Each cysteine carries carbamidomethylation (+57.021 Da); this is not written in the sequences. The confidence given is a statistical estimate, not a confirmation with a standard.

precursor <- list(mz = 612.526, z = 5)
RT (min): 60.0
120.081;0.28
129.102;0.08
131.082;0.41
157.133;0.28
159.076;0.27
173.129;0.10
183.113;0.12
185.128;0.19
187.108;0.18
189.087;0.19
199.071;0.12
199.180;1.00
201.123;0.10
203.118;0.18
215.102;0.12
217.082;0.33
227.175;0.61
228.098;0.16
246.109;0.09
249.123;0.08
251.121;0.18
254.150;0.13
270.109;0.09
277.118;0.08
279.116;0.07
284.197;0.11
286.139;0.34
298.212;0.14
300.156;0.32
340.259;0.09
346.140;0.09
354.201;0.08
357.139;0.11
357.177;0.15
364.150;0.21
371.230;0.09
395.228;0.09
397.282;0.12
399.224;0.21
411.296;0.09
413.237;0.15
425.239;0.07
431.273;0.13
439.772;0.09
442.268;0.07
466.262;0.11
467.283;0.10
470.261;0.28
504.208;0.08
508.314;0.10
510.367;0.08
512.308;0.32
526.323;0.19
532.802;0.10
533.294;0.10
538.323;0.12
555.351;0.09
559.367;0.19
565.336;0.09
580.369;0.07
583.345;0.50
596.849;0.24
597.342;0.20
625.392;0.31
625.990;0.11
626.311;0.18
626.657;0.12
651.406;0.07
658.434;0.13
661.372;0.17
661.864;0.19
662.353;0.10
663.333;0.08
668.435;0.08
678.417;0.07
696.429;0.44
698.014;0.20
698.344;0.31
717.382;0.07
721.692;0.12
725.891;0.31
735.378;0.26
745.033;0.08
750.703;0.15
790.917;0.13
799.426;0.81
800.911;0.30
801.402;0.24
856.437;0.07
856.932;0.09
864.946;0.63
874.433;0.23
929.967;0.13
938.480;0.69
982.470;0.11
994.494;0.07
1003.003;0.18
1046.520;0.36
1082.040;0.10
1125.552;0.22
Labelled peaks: y3 +QRK = 431.273 | y4 +K = 559.367 | y5 +V = 658.434 | y9^2 = 596.849 | y10^2 +E = 661.372 | y11^2 +E = 725.891 | y12^2 +F = 799.426 | y13^2 +M = 864.946 | y14^2 +F = 938.480 | y14^3 = 625.990 | y15^2 +E = 1003.003 | y16^2 +S = 1046.520 | y16^3 = 698.014 | y17^2 +A = 1082.040 | y17^3 = 721.692 | y18^2 +S = 1125.552 | y18^3 = 750.703 | b2 +LL = 227.175 | b3 +I = 340.259 | b4 +A = 411.296 | b5 +D = 526.323 | b6 +V = 625.392 | b7 +A = 696.429 | y1-H2O = 129.102 | y11-NH3^2 = 717.382 | y12-NH3^2 = 790.917 | y13-NH3^2 = 856.437 | y14-NH3^2 = 929.967 | y15-NH3^2 = 994.494 | b5-H2O = 508.314 | b7-H2O = 678.417 | a2 = 199.180 | a7 = 668.435 | int. SA-CO = 131.082 | int. IA-CO = 157.133 | int. SA = 159.076 | int. IS-CO = 173.129 | int. IS-H2O = 183.113 | int. IA = 185.128 | int. DV-CO = 187.108 | int. SE-CO = 189.087 | int. SE-H2O = 199.071 | int. IS = 201.123 | int. DV = 215.102 | int. SE = 217.082 | int. SAS-H2O = 228.098 | int. SAS = 246.109 | int. EF-CO = 249.123 | int. FM-CO = 251.121 | int. EF = 277.118 | int. FM = 279.116 | int. VAI = 284.197 | int. ADV = 286.139 | int. LIA = 298.212 | int. IAD = 300.156 | int. SEF-H2O = 346.140 | int. ADVA = 357.177 | int. SEF = 364.150 | int. VAIS = 371.230 | int. IADV = 399.224 | int. LIAD = 413.237 | immonium F = 120.081 | y16^3 isotope = 698.344 | y13-NH3^2 isotope = 856.932
Proposed sequence: LLIADVAISASEFMFEETRNYVKQRK - very high
Modifications: none; Chemical formula: C137H220N36O41S; Calculated mass: 3057.5957 Da; Cleavages seen: 19 of 25; Observed mass: 3057.594 Da; Order not fixed by the main ion series: T18-Y21, Q24-K26

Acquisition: Origin (species): Homo sapiens. The peptides result from digestion with trypsin. Method used for fragmentation: HCD.